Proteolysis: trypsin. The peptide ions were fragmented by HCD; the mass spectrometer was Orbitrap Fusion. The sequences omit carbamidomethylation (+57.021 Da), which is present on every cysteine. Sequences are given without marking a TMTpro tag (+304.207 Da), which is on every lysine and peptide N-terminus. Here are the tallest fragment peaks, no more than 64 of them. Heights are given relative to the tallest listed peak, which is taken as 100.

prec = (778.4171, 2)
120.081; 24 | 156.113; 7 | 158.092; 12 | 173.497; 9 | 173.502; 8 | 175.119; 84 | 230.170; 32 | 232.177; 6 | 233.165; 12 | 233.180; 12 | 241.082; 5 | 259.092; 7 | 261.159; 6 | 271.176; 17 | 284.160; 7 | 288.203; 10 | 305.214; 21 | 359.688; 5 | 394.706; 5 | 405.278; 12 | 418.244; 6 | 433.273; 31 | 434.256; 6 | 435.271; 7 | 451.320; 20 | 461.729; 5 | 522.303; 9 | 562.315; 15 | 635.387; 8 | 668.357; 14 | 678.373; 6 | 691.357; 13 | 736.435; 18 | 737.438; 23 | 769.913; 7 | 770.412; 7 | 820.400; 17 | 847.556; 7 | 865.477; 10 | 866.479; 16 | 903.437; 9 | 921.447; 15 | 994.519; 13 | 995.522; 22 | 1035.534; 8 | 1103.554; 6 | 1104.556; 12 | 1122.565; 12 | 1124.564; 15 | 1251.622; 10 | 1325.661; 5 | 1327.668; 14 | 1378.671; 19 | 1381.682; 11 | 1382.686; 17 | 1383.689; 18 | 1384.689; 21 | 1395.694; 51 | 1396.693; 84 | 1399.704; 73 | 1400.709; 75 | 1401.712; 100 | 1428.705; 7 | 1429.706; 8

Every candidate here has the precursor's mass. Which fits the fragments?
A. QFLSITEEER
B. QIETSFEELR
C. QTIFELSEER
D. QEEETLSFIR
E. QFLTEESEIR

QEEETLSFIR, labeled D. Matched fragment ions of the b and y series: 2 for A, 3 for B, 2 for C, 13 for D and 3 for E.

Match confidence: secure
Fragment matches: y1+ (175.119), y2+ (288.203), y3+ (435.271), y4+ (522.303), y5+ (635.387), y6+ (736.435), y7+ (865.477), y8+ (994.519), b1+ (433.273), b2+ (562.315), b3+ (691.357), b4+ (820.400), b5+ (921.447), y1-NH3+ (158.092), y2-NH3+ (271.176), y3-NH3+ (418.244), b5-H2O+ (903.437), b7-H2O+ (1103.554), a1+ (405.278), immonium F (120.081), intact tag (305.214)